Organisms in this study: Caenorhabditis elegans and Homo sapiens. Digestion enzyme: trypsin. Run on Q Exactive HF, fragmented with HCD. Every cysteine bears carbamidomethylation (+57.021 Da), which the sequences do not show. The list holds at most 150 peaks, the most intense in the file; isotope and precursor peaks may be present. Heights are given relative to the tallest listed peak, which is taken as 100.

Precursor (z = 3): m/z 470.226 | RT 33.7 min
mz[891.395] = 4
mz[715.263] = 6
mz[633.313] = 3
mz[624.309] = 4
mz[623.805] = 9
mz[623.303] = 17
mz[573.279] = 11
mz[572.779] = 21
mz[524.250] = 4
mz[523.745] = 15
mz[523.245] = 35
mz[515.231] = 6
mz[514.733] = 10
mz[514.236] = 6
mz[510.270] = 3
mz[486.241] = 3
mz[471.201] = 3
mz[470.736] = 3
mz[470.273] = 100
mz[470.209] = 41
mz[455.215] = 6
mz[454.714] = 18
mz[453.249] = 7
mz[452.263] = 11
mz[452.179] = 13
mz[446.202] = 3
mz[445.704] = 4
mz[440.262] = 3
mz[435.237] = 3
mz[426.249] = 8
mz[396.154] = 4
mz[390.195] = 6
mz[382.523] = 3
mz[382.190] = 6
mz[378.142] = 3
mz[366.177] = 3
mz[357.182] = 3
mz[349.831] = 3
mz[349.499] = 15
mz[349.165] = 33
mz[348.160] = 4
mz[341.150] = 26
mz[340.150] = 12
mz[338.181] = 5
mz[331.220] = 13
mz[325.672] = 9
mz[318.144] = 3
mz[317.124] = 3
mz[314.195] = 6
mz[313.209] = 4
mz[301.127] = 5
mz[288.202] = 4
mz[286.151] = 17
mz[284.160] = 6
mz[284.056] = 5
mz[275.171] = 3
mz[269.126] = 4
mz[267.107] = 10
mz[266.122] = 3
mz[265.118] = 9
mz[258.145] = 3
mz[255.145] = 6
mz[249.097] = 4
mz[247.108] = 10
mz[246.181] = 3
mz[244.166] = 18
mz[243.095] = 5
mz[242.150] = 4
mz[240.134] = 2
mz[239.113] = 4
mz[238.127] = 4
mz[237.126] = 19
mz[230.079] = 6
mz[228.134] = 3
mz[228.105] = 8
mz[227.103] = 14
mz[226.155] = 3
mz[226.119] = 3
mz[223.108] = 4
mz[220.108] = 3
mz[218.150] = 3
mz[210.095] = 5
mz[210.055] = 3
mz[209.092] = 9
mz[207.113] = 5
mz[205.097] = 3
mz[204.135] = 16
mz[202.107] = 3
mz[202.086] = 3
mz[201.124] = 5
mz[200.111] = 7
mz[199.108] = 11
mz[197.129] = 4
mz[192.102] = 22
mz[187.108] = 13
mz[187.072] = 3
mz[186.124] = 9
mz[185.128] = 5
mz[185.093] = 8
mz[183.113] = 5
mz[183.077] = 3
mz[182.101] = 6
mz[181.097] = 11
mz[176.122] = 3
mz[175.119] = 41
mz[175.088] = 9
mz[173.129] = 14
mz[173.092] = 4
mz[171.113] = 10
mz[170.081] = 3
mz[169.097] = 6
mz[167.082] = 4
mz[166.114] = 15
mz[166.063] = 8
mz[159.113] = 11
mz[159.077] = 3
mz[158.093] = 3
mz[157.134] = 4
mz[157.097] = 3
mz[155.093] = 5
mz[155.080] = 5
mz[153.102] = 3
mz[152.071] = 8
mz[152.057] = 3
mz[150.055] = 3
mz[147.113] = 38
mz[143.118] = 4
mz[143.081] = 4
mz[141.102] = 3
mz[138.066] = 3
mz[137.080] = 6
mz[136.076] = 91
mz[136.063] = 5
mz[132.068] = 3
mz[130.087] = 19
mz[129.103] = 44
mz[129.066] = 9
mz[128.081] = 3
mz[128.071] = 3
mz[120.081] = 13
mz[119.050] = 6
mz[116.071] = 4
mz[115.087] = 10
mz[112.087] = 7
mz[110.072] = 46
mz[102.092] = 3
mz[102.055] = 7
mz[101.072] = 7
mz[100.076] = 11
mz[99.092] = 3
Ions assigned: 175.119 [y1]; 331.220 [y2]; 166.114 [y2++]; 325.672 [y5++]; 390.195 [y6++]; 454.714 [y7++]; 523.245 [y8++]; 349.165 [y8+++]; 572.779 [y9++]; 382.190 [y9+++]; 623.303 [y10++]; 265.118 [b2]; 158.093 [y1-NH3]; 313.209 [y2-H2O]; 314.195 [y2-NH3]; 486.241 [y4-NH3]; 633.313 [y5-NH3]; 891.395 [y7-NH3]; 514.236 [y8-H2O++]; 514.733 [y8-NH3++]; 247.108 [b2-H2O]; 237.126 [a2]; 338.181 [TVH internal]; 366.177 [VHE internal]; 378.142 [HEE-H2O internal]; 396.154 [HEE internal]; 102.055 [immonium E]; 110.072 [immonium H]; 112.087 [immonium R-NH3]; 120.081 [immonium F]; 136.076 [immonium Y]; 137.080 [immonium Y isotope]; 176.122 [y1 isotope]; 238.127 [a2 isotope]; 266.122 [b2 isotope]; 349.499 [y8+++ isotope]; 349.831 [y8+++ 2nd isotope]; 382.523 [y9+++ isotope]; 455.215 [y7++ isotope]; 515.231 [y8-NH3++ isotope]; 523.745 [y8++ isotope]; 524.250 [y8++ 2nd isotope]; 573.279 [y9++ isotope]; 623.805 [y10++ isotope]; 624.309 [y10++ 2nd isotope]
Sequence: YTVHEEFGDRR (99%)
Calculated monoisotopic mass: 1407.6531 Da; Share of listed intensity explained: 40%; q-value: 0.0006; Taxon: Caenorhabditis elegans; Measured neutral mass: 1407.656 Da; Residues the ladder does not order: F7-D9